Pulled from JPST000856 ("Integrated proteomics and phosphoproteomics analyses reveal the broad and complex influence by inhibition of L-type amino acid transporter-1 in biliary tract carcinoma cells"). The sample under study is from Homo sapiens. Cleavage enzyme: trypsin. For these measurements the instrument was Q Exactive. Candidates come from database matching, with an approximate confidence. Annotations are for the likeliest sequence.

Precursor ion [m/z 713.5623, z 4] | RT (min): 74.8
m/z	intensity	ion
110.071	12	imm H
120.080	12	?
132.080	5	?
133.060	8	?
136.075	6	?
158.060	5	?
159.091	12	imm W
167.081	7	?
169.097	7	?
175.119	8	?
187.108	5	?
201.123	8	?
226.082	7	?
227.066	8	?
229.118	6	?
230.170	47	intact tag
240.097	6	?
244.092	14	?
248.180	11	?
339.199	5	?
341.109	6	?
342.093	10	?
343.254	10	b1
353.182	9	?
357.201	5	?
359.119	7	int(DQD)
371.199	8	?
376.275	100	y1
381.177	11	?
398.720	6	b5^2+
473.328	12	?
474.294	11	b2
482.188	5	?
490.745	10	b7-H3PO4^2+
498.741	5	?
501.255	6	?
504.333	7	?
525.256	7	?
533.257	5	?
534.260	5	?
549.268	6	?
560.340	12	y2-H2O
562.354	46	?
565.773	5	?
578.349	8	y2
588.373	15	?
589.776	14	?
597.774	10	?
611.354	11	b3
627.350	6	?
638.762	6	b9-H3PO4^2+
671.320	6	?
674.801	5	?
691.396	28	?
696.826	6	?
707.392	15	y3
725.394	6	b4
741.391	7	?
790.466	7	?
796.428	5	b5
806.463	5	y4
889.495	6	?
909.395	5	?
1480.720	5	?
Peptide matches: {"(tmt)-LMHNAS(ph)DS(ph)EVDQDDVVEW(ox)K(tmt)": 0.55, "(tmt)-LM(ox)HNAS(ph)DS(ph)EVDQDDVVEWK(tmt)": 0.45}
The peaks do not settle the modification site.